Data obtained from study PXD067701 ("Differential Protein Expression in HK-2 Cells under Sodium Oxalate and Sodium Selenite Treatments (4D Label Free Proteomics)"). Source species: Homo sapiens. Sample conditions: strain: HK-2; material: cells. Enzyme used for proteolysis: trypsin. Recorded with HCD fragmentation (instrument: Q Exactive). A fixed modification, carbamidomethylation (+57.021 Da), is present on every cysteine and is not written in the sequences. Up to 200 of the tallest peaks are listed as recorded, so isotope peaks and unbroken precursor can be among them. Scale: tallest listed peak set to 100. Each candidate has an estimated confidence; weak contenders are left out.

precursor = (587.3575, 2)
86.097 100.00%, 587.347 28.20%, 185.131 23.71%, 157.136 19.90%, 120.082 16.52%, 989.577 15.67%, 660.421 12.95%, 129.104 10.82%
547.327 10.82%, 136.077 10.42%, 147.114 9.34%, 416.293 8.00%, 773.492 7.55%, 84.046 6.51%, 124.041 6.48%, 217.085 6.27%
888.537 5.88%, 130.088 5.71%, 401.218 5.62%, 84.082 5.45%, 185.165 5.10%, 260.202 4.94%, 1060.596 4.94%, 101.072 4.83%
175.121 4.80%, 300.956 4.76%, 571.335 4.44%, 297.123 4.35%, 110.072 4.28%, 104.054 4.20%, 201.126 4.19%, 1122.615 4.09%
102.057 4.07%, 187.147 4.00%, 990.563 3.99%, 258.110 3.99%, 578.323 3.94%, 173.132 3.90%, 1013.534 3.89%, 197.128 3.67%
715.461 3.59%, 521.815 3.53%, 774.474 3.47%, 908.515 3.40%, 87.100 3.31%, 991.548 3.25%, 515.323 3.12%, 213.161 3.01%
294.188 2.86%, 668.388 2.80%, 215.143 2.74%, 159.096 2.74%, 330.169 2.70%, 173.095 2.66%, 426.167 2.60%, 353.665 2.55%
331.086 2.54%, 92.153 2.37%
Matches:
1) LATDILMGVLK (confident, 99%)
Modifications: none; Monoisotopic mass: 1172.6839 Da; Cleavages seen: 9 of 10; Protein: ATP-dependent RNA helicase DHX15 (DHX15, O43143); Residues: 267-277; Cleavage: one end was not made by the enzyme; Order not shown by the fragments: G8-V9
Assigned peaks:
| m/z | ion |
|---|---|
| 84.082 | imm(K-17) |
| 86.097 | imm(L/I) |
| 87.100 | imm(L/I)+i |
| 104.054 | imm(M) |
| 129.104 | y1-18 |
| 130.088 | y1-17 |
| 147.114 | y1 |
| 157.136 | a2 |
| 173.095 | int. AT |
| 185.131 | b2 |
| 185.165 | int. VL-28 |
| 213.161 | int. VL |
| 217.085 | int. TD |
| 260.202 | y2 |
| 330.169 | int. TDI |
| 416.293 | y4 |
| 521.815 | y10-18^2 |
| 547.327 | y5 |
| 660.421 | y6 |
| 773.492 | y7 |
| 888.537 | y8 |
| 989.577 | y9 |
| 1060.596 | y10 |